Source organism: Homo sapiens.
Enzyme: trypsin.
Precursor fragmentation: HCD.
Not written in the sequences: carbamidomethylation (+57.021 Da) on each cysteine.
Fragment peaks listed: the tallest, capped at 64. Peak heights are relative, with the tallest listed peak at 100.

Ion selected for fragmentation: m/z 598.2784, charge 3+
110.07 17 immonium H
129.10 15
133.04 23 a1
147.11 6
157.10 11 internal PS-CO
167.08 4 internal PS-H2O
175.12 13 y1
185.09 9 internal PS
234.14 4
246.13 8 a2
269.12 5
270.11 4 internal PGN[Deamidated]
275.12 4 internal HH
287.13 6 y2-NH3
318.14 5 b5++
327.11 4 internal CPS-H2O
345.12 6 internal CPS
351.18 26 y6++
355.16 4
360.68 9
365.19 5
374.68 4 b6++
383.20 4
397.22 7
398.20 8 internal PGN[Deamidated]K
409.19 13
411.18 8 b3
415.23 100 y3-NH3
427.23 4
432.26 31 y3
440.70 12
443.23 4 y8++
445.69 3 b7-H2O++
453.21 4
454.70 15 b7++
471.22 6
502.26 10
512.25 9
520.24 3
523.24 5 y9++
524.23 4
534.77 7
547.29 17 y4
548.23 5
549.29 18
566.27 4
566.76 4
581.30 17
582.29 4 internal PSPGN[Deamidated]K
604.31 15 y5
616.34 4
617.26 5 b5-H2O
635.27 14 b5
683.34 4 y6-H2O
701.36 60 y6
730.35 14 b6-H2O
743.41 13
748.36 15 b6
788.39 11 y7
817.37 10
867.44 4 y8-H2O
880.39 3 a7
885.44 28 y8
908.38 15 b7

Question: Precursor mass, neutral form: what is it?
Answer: 1791.813 Da; that is (m/z − 1.00728) times 3.

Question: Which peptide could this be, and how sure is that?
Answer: CLHHSICPSPGN[Deamidated]KER, probability 99%

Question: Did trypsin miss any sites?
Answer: Cleavage did not occur after K13; the total is 1.

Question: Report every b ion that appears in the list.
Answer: b3, b5, b6 and b7.

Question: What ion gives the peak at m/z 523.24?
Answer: The ion observed at m/z 523.24 is y9++. It represents the last 9 residues (CPSPGNKER), charge 2+.

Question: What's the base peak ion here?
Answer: Ion: y3-NH3. m/z: 415.23. Corresponds to the last 3 residues (KER), charge 1+ after loss of ammonia.